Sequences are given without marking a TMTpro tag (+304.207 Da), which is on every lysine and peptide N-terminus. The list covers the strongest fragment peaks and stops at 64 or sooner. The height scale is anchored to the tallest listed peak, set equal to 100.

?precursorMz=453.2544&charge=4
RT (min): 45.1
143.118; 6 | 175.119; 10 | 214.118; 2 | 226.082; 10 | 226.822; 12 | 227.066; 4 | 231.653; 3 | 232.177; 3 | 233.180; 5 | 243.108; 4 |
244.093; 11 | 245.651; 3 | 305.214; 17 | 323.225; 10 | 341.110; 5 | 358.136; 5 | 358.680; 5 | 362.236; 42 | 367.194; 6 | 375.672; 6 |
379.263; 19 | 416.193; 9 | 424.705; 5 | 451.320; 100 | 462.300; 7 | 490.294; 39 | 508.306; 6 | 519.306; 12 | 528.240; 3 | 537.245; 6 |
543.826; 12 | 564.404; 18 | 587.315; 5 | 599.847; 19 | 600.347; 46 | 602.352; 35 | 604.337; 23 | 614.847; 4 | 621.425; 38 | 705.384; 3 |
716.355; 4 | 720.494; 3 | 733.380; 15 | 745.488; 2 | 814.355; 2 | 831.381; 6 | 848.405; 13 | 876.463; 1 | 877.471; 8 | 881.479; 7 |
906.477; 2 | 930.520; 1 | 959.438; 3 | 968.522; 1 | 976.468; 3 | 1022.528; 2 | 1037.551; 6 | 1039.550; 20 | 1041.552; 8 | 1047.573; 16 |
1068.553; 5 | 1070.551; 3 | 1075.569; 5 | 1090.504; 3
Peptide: GQNEDQNVGIK
Confidence: firm
Mods: only the fixed ones; Calculated monoisotopic mass: 1808.9878 Da; Precursor error: +0.4 ppm; Bond coverage: 10 of 10; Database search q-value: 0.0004; Neutral mass: 1808.988 Da
Matched peaks: y1 451.32, b1 362.24, b2 490.29, y3 621.43, b3 604.34, y2 564.40, cleaved tag 305.21, b4 733.38, b5 848.41, internal-NE 244.09, internal-NE-H2O 226.08, a2 462.30, b5-NH3 831.38, b3-NH3 587.32, internal-DQN 358.14, b4-NH3 716.36, internal-QN 243.11, b6 976.47, y4 720.49, b7 1090.50, b6-NH3 959.44, a4 705.38, internal-NV 214.12

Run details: Peptides were produced with trypsin as the protease. Instrument for these spectra: Orbitrap Fusion Lumos.